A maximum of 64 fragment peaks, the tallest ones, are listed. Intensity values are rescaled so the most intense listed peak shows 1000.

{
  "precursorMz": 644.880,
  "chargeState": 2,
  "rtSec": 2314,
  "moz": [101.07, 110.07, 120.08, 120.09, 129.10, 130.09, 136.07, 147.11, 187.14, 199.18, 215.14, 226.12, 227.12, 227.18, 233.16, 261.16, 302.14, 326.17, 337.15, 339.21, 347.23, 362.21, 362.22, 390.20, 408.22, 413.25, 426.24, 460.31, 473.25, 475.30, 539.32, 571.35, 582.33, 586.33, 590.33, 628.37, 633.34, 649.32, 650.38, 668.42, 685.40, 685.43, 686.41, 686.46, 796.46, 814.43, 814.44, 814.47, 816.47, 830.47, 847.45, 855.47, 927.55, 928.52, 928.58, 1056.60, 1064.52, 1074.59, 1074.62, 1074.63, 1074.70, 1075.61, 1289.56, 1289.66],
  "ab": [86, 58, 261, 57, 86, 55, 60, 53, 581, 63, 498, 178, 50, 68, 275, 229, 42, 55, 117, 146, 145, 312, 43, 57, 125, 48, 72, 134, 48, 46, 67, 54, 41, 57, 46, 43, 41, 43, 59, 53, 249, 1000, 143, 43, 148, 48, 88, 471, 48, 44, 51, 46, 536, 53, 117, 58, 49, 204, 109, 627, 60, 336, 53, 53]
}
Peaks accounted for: 147.11 (y1), 347.23 (y3), 460.31 (y4), 685.43 (y6), 814.47 (y7), 927.55 (y8), 1074.62 (y9), 215.14 (b2), 362.21 (b3), 129.10 (y1-H2O), 130.09 (y1-NH3), 571.35 (y5-NH3), 796.46 (y7-H2O), 1056.60 (y9-H2O), 586.33 (b5-H2O), 187.14 (a2), 226.12 (internal-PQ), 233.16 (internal-LF-CO), 261.16 (internal-LF), 426.24 (internal-PQLS), 539.32 (internal-PQLSL), 101.07 (imm. Q), 120.08 (imm. F)
Peptide candidates:
1. TLFLEPQLSLK 0.99
Theoretical neutral mass: 1287.7438 Da
Share of listed intensity explained: 60%
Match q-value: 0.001
Observed mass: 1287.745 Da
Order not fixed by the main ion series: T1-L2, P6-Q7, S9-L10

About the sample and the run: The biological source of the sample is Schistosoma haematobium. Recorded for this sample: strain: Egyptian strain. The proteins were cleaved with trypsin. The instrument used was TripleTOF 5600.